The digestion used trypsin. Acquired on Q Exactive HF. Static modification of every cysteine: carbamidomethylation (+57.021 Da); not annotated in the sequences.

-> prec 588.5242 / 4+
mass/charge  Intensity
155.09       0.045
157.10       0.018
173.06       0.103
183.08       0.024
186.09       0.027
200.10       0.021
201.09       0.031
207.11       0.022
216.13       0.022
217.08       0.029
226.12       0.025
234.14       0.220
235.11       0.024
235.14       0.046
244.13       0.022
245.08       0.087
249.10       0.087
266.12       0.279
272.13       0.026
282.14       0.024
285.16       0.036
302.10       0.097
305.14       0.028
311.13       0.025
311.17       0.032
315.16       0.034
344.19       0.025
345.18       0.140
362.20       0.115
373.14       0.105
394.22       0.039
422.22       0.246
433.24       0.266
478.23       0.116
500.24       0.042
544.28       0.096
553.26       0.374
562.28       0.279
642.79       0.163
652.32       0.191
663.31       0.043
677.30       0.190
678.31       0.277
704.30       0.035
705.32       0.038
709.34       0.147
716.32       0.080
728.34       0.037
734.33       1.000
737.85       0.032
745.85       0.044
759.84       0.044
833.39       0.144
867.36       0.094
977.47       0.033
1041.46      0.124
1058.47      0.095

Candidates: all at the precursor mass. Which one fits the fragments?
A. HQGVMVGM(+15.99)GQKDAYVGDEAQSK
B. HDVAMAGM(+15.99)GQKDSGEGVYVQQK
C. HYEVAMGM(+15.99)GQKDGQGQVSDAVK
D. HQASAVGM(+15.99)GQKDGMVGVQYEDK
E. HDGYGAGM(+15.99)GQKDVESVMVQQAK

The peptide is HQGVMVGM(+15.99)GQKDAYVGDEAQSK (A). Looking at matched b and y ions, we get 16 for A, 0 for B, 1 for C, 1 for D and 0 for E.

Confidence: strong, 85%
Close rivals: HQGVMVGMGQKDSYVGDEAQSK (very weak, 10%)
Explained peaks for the leading candidate:
157.10	GV internal
173.06	GD internal
183.08	EA-H2O internal
186.09	QG internal
200.10	AQ internal
201.09	EA internal
207.11	AY-CO internal
216.13	y2-H2O
217.08	DE-CO internal
234.14	y2
235.11	AY internal
244.13	KD internal
245.08	DE internal
249.10	b2-NH3
266.12	b2
272.13	VGD internal
285.16	QGV internal
302.10	GDE internal
305.14	b3-H2O
315.16	KDA internal
344.19	y3-H2O
345.18	y3-NH3
362.20	y3
373.14	GDEA internal
394.22	a4
422.22	b4
433.24	y4
478.23	KDAY internal
544.28	y5-H2O
553.26	b5
562.28	y5
642.79	b12++
652.32	b6
677.30	y6
678.31	b13++
709.34	b7
716.32	y7-H2O
734.33	y7
759.84	b14++
833.39	y8
1041.46	b10